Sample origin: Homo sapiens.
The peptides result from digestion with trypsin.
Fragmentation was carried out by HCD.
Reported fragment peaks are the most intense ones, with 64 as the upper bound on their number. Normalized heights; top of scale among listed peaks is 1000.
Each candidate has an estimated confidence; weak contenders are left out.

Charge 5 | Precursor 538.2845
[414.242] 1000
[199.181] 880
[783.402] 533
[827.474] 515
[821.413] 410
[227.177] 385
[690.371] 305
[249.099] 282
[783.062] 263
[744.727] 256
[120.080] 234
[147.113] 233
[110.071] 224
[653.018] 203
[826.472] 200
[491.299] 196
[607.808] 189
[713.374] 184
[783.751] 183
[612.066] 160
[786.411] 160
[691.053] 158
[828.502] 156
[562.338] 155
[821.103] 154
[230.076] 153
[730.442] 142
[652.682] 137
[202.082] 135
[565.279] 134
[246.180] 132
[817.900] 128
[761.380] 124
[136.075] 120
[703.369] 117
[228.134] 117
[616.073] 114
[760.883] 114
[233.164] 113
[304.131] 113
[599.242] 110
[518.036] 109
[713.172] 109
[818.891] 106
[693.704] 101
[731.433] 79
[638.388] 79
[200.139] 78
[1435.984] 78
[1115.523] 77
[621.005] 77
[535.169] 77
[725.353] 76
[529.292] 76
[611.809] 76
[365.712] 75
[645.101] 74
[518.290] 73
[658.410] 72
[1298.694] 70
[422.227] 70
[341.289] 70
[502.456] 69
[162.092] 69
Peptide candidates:
  LLNDYLNRIFSSSEHAPPAATSRK - highly likely, 90%
Calculated monoisotopic mass: 2686.3827 Da | Error: +1.3 ppm | Intensity explained: 56% | Bonds covered: 11 of 23 | Precursor neutral mass: 2686.386 Da
Peak assignments:
  110.071 immonium H
  120.080 immonium F
  136.075 immonium Y
  147.113 y(1)
  199.181 a(2)
  200.139 int(LN-CO)
  202.082 int(ND-CO)
  227.177 b(2)
  228.134 int(LN)
  230.076 int(ND)
  365.712 y(7)++
  414.242 y(8)++
  491.299 y(4)
  518.290 y(10)++
  562.338 y(5)
  652.682 y(18)+++
  653.018 y(18)+++ iso1
  690.371 y(19)+++
  744.727 y(20)+++
  783.062 y(21)+++
  783.402 y(21)+++ iso1
  817.900 b(14)-H2O++
  827.474 y(8)